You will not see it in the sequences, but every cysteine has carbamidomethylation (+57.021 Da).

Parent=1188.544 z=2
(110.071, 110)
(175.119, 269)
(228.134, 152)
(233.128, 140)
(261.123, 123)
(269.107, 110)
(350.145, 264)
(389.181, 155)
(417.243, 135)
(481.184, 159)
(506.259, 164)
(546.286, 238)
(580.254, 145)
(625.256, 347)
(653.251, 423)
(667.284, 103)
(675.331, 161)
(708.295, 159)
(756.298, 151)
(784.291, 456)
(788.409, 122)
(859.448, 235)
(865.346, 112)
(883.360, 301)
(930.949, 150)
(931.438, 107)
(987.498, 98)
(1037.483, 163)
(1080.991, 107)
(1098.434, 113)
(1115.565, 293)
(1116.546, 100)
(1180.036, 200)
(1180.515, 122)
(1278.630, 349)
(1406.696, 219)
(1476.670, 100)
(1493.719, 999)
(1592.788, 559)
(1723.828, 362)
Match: SESPDHMVSQYQQALEEIER (confidence 99%)
Modified residues: none; Molecular formula: C99H154N28O38S; Share of listed intensity explained: 79%
Explained peaks:
175.119: y1
417.243: y3
546.286: y4
675.331: y5
788.409: y6
859.448: y7
1115.565: y9
1278.630: y10
1406.696: y11
1493.719: y12
1592.788: y13
1723.828: y14
930.949: y15++
653.251: b6
784.291: b7
883.360: b8
865.346: b8-H2O
625.256: a6
756.298: a7
1180.036: parent-NH3++
269.107: HM internal
350.145: PDH internal
481.184: PDHM internal
580.254: PDHMV internal
667.284: PDHMVS internal
110.071: immonium H

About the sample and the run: Species of origin: Homo sapiens. Digested with trypsin. Tandem mass spectra were obtained by HCD.